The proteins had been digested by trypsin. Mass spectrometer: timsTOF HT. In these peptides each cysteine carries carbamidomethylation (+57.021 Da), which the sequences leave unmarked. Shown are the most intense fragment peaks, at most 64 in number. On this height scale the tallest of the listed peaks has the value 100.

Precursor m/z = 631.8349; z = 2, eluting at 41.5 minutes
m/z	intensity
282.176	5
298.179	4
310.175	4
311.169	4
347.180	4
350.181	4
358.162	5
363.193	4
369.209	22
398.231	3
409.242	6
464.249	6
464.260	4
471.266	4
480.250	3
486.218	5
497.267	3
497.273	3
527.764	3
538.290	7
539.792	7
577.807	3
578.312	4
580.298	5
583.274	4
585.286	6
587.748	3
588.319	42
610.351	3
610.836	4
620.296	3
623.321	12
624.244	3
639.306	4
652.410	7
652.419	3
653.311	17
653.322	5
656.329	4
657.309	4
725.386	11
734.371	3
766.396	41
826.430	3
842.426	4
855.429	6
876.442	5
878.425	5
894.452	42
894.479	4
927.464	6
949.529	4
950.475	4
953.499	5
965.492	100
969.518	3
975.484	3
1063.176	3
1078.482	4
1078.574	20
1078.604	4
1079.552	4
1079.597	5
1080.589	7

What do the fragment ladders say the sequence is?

The precursor ion at m/z 631.8349 carries charge 2+, so its neutral mass is 1261.655 Da.

y-ion series, C-terminus onward, starting at 19.018 (water plus a proton):
y2 310.175: +291.157 = possibly K + Y (order not shown)
y3 409.242: +99.067 = V
y4 538.290: +129.048 = E
y5 653.311: +115.021 = D
y6 766.396: +113.085 = L/I
y7 894.452: +128.056 = Q
y8 965.492: +71.040 = A
y9 1078.574: +113.082 = L/I
Spacing between the final y ion and MH+: 184.09 = possibly P + S (order not shown)

The b-ion series, read from the N-terminus, with a start of 1.007 (one proton):
b? 298.179: +297.172 = a gap, not read here
b? 369.209: +71.030 = A
b? 497.273: +128.064 = Q
b? 610.351: +113.078 = L/I
b? 725.386: +115.035 = D
b? 953.499: +228.113 = possibly D + L/I, or E + V, or M + P (order not shown)
Step from the final b ion to the whole peptide (MH+ - H2O): 291.15 = possibly K + Y (order not shown)

Sequence with mass gaps: [gap 184.09]LAQLDEV[gap 291.157]. Leu and Ile weigh the same, so both are written L.

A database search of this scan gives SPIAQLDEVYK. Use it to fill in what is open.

Gap 184.09 -> SP (184.085)
Gap 291.157 -> YK (291.158)
Total: 1261.655 Da calculated, 1261.655 Da from the precursor.

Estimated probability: 0.99
Fragment ions:
- y2, 310.175
- y3, 409.242
- y4, 538.290
- y5, 653.311
- y6, 766.396
- y7, 894.452
- y8, 965.492
- y9, 1078.574
- y9²⁺, 539.792
- y10²⁺, 588.319
- b3, 298.179
- b4, 369.209
- b5, 497.273
- b6, 610.351
- b7, 725.386
- b9, 953.499
- y7-H2O, 876.442
- b5-NH3, 480.250
- prec-NH3²⁺, 623.321
- LDE internal, 358.162
- QLDE internal, 486.218